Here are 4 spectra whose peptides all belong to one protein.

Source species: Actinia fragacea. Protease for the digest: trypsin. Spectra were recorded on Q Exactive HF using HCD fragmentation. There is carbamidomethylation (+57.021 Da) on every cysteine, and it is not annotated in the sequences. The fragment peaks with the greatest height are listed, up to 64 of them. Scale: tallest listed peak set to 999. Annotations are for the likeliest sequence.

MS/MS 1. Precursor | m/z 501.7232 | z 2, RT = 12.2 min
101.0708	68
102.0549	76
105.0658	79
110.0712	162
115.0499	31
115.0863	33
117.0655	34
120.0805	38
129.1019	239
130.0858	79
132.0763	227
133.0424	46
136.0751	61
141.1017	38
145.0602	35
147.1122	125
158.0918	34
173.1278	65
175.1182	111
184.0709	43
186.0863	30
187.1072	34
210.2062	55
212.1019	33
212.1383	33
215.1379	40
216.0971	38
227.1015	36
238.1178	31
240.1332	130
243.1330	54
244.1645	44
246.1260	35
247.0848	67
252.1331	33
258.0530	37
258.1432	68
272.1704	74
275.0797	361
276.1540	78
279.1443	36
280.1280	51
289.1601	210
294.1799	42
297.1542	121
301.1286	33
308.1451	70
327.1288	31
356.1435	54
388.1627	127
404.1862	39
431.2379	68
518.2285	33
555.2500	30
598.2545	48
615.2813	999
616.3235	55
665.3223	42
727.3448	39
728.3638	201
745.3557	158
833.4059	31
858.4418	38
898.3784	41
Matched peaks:
* 615.2813 = y6
* 275.0797 = b2
* 289.1601 = y3
* 728.3638 = y7
* 388.1627 = b3
* 175.1182 = y1
* 308.1451 = y6 2+
* 247.0848 = a2
* 598.2545 = y6-NH3
* 133.0424 = Imm-C(cam)
* 404.1862 = y4
* 258.0530 = b2-NH3
* 158.0918 = y1-NH3
* 518.2285 = y5
* 212.1019 = int. PN
* 327.1288 = int. PND
* 115.0499 = int. GG
Call: NCIPNDGGR
Chance of being right: 99%
Could also be: nothing close

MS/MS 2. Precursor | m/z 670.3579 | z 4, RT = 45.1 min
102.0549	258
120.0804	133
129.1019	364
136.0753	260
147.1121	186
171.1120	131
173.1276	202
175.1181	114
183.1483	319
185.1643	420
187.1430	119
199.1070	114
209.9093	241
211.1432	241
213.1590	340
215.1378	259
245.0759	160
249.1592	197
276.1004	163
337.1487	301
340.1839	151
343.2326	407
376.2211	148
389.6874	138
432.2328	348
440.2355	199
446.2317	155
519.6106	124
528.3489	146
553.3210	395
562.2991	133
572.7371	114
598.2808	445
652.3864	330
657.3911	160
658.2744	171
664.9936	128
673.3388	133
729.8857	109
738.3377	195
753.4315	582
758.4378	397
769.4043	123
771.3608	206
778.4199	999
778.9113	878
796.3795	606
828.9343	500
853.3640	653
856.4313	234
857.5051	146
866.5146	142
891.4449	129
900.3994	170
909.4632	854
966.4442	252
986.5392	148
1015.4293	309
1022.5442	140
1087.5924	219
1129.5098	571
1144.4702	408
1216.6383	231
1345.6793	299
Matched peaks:
* 909.4632 = b9
* 796.3795 = b8
* 828.9343 = y15 2+
* 598.2808 = b6
* 343.2326 = y3
* 758.4378 = y7
* 129.1019 = y1-H2O
* 1345.6793 = y12
* 102.0549 = Imm-E
* 1216.6383 = y11
* 1087.5924 = y10
* 147.1121 = y1
* 657.3911 = y6
* 446.2317 = b9-H2O 2+
* 340.1839 = int. PLE
* 986.5392 = y9
* 857.5051 = y8
* 528.3489 = y5
* 1022.5442 = b10
* 389.6874 = b8-H2O 2+
* 673.3388 = y12 2+
* 562.2991 = b11 2+
* 891.4449 = b9-H2O
* 769.4043 = y14-H2O 2+
* 729.8857 = y13 2+
Call: KPEGDAPTIITPLEETEVTEGKPVK
Chance of being right: 99%
Could also be: nothing close
Probable co-eluting peptide: ERNEELEDELTVLQHR, 3+, precursor 670.67. Ions: y1 175.1181, y3 440.2355, y4 553.3210, y5 652.3864, b5 658.2744, y6 753.4315, b6 771.3608, y7 866.5146, b7 900.3994, b8 1015.4293, b9 1144.4702

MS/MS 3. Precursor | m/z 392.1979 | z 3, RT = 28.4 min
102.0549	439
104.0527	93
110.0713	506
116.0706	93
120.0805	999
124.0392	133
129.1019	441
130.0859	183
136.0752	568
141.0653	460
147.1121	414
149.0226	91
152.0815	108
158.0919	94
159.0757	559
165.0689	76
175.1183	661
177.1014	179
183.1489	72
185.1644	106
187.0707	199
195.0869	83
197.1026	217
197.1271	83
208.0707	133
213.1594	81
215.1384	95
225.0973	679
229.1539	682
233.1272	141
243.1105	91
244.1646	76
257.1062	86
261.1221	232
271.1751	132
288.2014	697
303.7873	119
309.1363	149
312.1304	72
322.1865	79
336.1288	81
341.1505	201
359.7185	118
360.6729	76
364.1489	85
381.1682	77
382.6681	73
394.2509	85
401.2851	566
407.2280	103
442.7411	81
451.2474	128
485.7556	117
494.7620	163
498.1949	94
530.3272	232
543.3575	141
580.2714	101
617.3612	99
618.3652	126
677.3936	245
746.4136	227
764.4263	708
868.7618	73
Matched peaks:
* 120.0805 = Imm-F
* 764.4263 = y6
* 288.2014 = y2
* 225.0973 = int. SH
* 175.1183 = y1
* 401.2851 = y3
* 159.0757 = a2
* 110.0713 = Imm-H
* 102.0549 = Imm-E
* 677.3936 = y5
* 530.3272 = y4
* 746.4136 = y6-H2O
* 197.1026 = int. SH-CO
* 187.0707 = b2
* 494.7620 = y8 2+
* 271.1751 = y2-NH3
* 451.2474 = y7 2+
* 485.7556 = y8-H2O 2+
* 158.0919 = y1-NH3
* 498.1949 = b5
* 364.1489 = int. SFE
* 312.1304 = int. SHS
Call: GESHSFEILR
Chance of being right: 99%
Could also be: nothing close

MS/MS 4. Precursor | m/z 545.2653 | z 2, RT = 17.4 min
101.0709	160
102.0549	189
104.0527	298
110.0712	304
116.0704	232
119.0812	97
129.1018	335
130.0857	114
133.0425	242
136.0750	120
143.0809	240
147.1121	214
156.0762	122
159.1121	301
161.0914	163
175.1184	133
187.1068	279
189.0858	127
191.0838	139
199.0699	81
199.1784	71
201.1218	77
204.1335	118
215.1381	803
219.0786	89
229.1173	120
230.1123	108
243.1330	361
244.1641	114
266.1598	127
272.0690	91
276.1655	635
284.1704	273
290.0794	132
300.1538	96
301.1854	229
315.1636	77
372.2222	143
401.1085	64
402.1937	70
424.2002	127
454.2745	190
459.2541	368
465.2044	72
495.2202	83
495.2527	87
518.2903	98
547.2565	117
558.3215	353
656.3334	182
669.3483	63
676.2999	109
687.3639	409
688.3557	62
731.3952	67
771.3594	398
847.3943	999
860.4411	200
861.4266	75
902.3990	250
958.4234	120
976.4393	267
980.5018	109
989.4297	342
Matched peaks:
* 847.3943 = y8
* 215.1381 = a2
* 687.3639 = y7
* 459.2541 = y5
* 243.1330 = b2
* 558.3215 = y6
* 129.1018 = y1-H2O
* 976.4393 = y9
* 133.0425 = Imm-C(cam)
* 301.1854 = y3
* 147.1121 = y1
* 102.0549 = Imm-E
* 372.2222 = y4
* 424.2002 = y8 2+
* 958.4234 = y9-H2O
* 130.0857 = y1-NH3
* 244.1641 = y2
* 315.1636 = int. VSAG
* 669.3483 = y7-H2O
Call: LECEVSAGPK
Chance of being right: 99%
Could also be: nothing close

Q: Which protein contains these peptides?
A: Titin-like isoform X3 (LOC116288075, A0A6P8HDK5, Actinia tenebrosa).